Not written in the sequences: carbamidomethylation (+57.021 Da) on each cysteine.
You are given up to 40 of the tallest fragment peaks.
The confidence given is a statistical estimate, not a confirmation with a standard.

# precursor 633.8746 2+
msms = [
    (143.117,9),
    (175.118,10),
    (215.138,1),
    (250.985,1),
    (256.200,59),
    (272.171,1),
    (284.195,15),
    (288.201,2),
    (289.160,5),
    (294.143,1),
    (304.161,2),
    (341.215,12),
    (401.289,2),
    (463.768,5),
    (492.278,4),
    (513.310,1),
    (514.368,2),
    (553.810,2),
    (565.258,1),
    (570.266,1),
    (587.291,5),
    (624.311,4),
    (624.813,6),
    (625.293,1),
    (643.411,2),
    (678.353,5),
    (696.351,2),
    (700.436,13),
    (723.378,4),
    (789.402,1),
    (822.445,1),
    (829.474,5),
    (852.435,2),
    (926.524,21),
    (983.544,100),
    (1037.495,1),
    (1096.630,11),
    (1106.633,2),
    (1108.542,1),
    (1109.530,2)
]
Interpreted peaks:
983.544: y9+
256.200: a2+
926.524: y8+
284.195: b2+
700.436: y6+
341.215: b3+
1096.630: y10+
175.118: y1+
143.117: a1+
463.768: y8++
829.474: y7+
492.278: y9++
288.201: y2+
514.368: y4+
304.161: b6-NH3++
643.411: y5+
401.289: y3+
Likeliest peptide: [+42.0106]-KLGPEGELLIR (confidence 90%) or K[+42.0106]LGPEGELLIR (confidence 5%)
The peaks do not settle the modification site.
Modifications: acetylation on the N-terminus
Calculated monoisotopic mass: 1265.7343 Da
Precursor mass error: +0.2 ppm
Share of listed intensity explained: 84%
Backbone bonds with an ion: 10 of 10
Source protein: Neutral amino acid transporter B(0) (SLC1A5, Q15758)
Neutral mass: 1265.735 Da

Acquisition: The sample under study is from Homo sapiens. Experimental condition: run type: fraction series; strain: Jurkat; material: cell lysate; extract: ubiquitinated peptides (COFRADIC enrichment); method: Q Exactive. Enzyme used for proteolysis: trypsin. Fragmentation was carried out by HCD.